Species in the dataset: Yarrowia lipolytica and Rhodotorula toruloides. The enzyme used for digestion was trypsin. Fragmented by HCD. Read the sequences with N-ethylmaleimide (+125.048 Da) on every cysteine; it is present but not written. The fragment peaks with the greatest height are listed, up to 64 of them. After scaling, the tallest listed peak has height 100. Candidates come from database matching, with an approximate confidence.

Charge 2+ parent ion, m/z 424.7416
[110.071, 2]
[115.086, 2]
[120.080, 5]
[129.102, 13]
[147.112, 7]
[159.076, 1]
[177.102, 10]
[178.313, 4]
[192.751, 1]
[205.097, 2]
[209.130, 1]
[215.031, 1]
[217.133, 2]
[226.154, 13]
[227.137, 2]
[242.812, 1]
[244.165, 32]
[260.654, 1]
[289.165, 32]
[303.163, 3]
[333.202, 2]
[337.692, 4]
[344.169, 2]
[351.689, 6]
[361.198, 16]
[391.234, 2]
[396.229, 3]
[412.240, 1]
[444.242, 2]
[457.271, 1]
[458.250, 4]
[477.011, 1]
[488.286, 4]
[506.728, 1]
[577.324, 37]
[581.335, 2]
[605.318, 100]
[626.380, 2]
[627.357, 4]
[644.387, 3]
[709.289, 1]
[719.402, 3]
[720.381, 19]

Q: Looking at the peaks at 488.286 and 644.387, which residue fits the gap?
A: The gap comes to 156.101. The residue that fits is arginine (R), residue mass 156.101.

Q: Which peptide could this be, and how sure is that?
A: GFRPFPK
P(correct): 99%
Alternatives: n/a

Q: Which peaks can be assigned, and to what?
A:
* 605.318 = b5
* 577.324 = a5
* 244.165 = y2
* 361.198 = b3
* 129.102 = y1-H2O
* 226.154 = y2-H2O
* 177.102 = a2
* 147.112 = y1
* 351.689 = b6²⁺
* 120.080 = imm(F)
* 488.286 = y4
* 458.250 = b4
* 627.357 = y5-NH3
* 644.387 = y5
* 303.163 = b5²⁺
* 396.229 = y6²⁺
* 391.234 = y3
* 333.202 = a3
* 205.097 = b2
* 344.169 = b3-NH3
* 227.137 = y2-NH3

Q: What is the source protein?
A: DNA topoisomerase 2 (FGENESH: predicted gene_6.11, A0A0K3CE66, Rhodotorula toruloides), residues 1212 to 1218 (shared; other genes: 1).

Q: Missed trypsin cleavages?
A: There are none.

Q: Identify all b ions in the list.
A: b2, b3, b4, b5 and b6.

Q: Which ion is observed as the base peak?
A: At m/z 605.318 the ion is b5, which denotes the first 5 residues (GFRPF), charge 1+.